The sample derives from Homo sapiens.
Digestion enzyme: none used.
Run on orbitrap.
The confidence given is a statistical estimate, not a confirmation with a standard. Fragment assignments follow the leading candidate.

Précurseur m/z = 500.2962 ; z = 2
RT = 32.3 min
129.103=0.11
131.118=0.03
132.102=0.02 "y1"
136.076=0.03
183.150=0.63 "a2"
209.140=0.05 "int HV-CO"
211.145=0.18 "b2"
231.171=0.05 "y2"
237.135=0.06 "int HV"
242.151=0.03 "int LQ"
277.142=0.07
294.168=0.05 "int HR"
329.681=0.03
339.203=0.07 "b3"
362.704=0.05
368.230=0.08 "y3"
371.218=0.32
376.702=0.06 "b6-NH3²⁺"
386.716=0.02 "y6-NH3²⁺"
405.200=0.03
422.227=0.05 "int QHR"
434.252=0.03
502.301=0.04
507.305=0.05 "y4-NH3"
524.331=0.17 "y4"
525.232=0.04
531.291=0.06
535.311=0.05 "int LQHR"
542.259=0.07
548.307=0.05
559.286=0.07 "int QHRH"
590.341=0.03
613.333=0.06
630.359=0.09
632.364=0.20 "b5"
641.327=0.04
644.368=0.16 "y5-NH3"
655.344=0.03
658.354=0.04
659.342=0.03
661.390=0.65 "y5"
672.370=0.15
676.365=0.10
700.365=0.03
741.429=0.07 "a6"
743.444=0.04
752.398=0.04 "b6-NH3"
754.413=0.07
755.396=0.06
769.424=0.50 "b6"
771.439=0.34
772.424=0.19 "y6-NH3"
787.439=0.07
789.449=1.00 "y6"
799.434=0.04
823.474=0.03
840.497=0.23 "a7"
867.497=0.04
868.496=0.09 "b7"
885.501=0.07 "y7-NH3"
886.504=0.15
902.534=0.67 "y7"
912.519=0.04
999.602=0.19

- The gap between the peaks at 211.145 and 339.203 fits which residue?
  Measured gap 128.058 versus residue mass 128.059: a match to glutamine (Q).

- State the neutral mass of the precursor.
  998.578 Da, from (m/z − 1.00728) × 2.

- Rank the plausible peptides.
  PLQHRHVL
Confidence: confident, 99%

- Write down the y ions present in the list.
  y1, y2, y3, y4, y5, y6 and y7.

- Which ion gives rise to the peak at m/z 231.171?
  m/z 231.171 is y2: the last 2 residues (VL), charge 1+.

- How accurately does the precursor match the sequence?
  By calculation the m/z is 500.2960, which means an error of +0.5 ppm.

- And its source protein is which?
  Midnolin (MIDN, Q504T8), residues 162 to 169.